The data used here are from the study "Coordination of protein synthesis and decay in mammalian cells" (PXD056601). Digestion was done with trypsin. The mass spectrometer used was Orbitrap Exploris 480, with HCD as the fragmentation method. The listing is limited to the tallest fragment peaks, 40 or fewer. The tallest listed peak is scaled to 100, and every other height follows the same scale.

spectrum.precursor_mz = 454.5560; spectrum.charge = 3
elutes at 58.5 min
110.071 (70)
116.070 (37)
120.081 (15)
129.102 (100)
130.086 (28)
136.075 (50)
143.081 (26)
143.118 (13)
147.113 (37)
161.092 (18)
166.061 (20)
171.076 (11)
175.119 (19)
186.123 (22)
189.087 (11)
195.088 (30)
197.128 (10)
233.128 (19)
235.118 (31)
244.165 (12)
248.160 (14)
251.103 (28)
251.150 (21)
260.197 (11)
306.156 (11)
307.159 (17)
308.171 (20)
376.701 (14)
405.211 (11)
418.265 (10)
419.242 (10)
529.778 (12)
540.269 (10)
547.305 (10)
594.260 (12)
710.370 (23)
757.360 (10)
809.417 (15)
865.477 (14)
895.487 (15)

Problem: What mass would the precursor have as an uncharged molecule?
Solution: The m/z less the proton mass (1.00728), all multiplied by 3, is 1360.646 Da.

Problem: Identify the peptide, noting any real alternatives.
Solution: STDYGKYEGLTK (confident, 99%)

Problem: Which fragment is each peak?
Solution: {"147.113": "y1", "248.160": "y2", "418.265": "y4", "547.305": "y5", "710.370": "y6", "895.487": "y8", "529.778": "y9++", "189.087": "b2", "129.102": "y1-H2O", "130.086": "y1-NH3", "116.070": "y2-NH3++", "171.076": "b2-H2O", "161.092": "a2", "136.075": "immonium Y"}

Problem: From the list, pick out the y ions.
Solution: y1, y2, y4, y5, y6, y8 and y9.

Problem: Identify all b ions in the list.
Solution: b2.

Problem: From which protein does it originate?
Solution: Exocyst complex component 1 (Exoc1, Q8R3S6), residues 397 to 408.